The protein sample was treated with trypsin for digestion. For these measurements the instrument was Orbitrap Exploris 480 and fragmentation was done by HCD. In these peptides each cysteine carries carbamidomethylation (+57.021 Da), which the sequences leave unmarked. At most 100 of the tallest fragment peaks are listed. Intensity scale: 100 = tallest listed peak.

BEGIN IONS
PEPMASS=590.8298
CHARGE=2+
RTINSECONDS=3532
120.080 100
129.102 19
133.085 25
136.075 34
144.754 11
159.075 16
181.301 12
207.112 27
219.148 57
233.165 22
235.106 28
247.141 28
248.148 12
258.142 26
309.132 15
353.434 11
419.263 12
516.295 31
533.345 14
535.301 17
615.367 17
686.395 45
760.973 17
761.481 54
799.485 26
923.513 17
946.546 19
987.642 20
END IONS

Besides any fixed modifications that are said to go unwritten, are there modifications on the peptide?
Negative.

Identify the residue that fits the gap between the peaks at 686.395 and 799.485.
The spacing of 113.090 matches leucine or isoleucine (L/I), whose residue mass is 113.084.

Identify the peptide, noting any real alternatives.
{"YAFLAVPMLR": 0.99}

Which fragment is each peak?
516.30 (y4), 615.37 (y5), 686.40 (y6), 799.49 (y7), 946.55 (y8), 235.11 (b2), 207.11 (a2), 120.08 (imm. F), 136.08 (imm. Y)

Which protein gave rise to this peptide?
Uncharacterized protein (CELE_Y53C10A.6, A5HWA4), residues 74 to 83.

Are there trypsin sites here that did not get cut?
No, none.